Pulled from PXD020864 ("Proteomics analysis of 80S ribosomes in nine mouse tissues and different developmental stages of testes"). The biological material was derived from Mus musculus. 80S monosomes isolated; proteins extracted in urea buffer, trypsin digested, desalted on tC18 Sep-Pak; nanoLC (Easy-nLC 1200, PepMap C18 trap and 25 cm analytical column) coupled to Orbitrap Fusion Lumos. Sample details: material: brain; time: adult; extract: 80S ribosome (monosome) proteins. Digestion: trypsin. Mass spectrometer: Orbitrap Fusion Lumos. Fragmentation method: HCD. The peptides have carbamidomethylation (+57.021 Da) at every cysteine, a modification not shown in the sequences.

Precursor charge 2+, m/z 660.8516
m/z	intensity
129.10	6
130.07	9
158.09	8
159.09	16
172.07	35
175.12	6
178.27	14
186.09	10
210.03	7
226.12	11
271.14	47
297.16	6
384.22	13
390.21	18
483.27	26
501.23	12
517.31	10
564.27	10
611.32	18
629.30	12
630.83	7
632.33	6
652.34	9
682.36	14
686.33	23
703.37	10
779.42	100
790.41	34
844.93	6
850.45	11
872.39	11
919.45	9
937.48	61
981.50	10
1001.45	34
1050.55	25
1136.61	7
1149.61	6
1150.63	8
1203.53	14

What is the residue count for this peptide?
The peptide is 11 residues long.

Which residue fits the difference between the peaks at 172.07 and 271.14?
Here the gap is 99.07, a match for valine (V) with its residue mass of 99.07.

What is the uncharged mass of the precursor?
By the relation M = (m/z − 1.00728) × 2, M is 1319.689 Da.

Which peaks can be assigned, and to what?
[(129.10, "y_1-H2O"), (172.07, "b_1"), (271.14, "b_2"), (384.22, "b_3"), (517.31, "y_4"), (632.33, "y_5"), (652.34, "precursor-NH3++"), (703.37, "y_6"), (790.41, "y_7"), (919.45, "y_8-H2O"), (937.48, "y_8"), (1050.55, "y_9"), (1149.61, "y_10")]

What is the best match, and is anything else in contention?
(+43.01)-QVLFSADDRVK (confidence 0.90)

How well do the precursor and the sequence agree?
The error is +4.0 ppm, given a calculated m/z of 660.8490.

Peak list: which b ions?
b1, b2 and b3.